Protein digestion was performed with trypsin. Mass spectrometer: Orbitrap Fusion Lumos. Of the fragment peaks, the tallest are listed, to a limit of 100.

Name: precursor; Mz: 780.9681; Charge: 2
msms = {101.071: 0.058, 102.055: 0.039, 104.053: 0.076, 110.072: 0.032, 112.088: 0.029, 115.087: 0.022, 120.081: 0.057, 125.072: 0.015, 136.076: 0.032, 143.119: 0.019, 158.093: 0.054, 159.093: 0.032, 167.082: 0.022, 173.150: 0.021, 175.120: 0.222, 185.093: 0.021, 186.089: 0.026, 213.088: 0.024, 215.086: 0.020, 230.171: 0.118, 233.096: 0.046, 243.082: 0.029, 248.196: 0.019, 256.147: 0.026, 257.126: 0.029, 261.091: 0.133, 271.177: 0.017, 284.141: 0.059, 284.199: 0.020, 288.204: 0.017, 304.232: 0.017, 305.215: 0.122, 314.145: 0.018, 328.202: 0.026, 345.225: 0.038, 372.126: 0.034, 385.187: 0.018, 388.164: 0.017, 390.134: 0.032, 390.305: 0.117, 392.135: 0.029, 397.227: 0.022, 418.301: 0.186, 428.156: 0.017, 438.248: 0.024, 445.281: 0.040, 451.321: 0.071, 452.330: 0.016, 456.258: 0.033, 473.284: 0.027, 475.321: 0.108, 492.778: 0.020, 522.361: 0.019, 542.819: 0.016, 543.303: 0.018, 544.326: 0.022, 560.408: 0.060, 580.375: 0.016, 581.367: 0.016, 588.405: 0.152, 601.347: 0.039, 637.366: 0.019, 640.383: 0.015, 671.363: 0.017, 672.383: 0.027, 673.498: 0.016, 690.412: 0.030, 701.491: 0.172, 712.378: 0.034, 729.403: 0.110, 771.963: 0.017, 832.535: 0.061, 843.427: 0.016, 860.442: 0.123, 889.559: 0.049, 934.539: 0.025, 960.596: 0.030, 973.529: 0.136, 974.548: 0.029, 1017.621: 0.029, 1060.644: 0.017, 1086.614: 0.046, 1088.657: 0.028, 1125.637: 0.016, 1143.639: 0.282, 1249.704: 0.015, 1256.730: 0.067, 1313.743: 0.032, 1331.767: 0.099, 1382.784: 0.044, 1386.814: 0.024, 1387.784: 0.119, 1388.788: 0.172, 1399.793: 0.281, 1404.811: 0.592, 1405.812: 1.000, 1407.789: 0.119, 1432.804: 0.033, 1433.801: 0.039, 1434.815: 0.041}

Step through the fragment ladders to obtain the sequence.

The precursor ion (m/z 780.9681, charge 2+) has a neutral mass of 1559.922 Da.

y series | from C-terminus | start H2O + H+ (19.018):
y1 175.120: +156.102 = R
y2 288.204: +113.084 = L/I
y3 345.225: +57.021 = G
y4 473.284: +128.059 = Q
y5 544.326: +71.042 = A
y6 601.347: +57.021 = G
y7 672.383: +71.036 = A
y8 729.403: +57.020 = G
y9 860.442: +131.039 = M
y10 973.529: +113.087 = L/I
y11 1086.614: +113.085 = L/I
y12 1143.639: +57.025 = G
Between the last y ion and the whole peptide (MH+): 417.29 = L/I with the terminal +304.21

b ions read from the N-terminal end; the starting point is a proton (1.007):
b1 418.301: +417.294 = L/I with the terminal +304.21
b2 475.321: +57.020 = G
b3 588.405: +113.084 = L/I
b4 701.491: +113.086 = L/I
b5 832.535: +131.044 = M
b6 889.559: +57.024 = G
b7 960.596: +71.037 = A
b8 1017.621: +57.025 = G
b9 1088.657: +71.036 = A
b? 1386.814: +298.157 = a gap, not read here
Remainder from the last b ion to MH+ minus water: 156.10 = R

The spectrum is assigned to (tmtpro)-LGLLMGAGAQGLR, calculated mass 1559.914 Da. Telling L from I takes more than these masses.

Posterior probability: 99%
Ion assignments: 101.071 immonium Q; 104.053 immonium M; 112.088 immonium R-NH3; 158.093 y1-NH3; 175.120 y1; 186.089 internal-GAG; 257.126 internal-GAQ; 271.177 y2-NH3; 284.199 internal-GLL; 288.204 y2; 305.215 whole tag; 328.202 y3-NH3; 345.225 y3; 390.305 a1; 418.301 b1; 456.258 y4-NH3; 473.284 y4; 475.321 b2; 544.326 y5; 560.408 a3; 588.405 b3; 601.347 y6; 672.383 y7; 673.498 a4; 701.491 b4; 712.378 y8-NH3; 729.403 y8; 771.963 prec-H2O 2+; 832.535 b5; 843.427 y9-NH3; 860.442 y9; 889.559 b6; 960.596 b7; 973.529 y10; 1017.621 b8; 1086.614 y11; 1088.657 b9; 1143.639 y12; 1386.814 b12